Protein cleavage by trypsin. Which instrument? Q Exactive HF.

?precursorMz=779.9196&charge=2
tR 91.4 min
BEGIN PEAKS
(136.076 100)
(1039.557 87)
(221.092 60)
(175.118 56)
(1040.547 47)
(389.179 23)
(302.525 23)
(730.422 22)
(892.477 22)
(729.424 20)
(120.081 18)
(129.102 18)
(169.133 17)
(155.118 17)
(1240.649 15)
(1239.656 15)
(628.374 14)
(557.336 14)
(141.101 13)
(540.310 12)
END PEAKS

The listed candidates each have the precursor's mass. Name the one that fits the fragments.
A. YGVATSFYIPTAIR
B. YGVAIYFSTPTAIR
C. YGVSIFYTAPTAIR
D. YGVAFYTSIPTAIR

Candidate C.

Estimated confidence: almost certain
Peak labels: 175.118 [y1]; 557.336 [y5]; 628.374 [y6]; 729.424 [y7]; 892.477 [y8]; 1039.557 [y9]; 1239.656 [y11]; 221.092 [b2]; 540.310 [y5-NH3]; 389.179 [b4-H2O]; 120.081 [F immonium]; 136.076 [Y immonium]; 1240.649 [y11 isotope]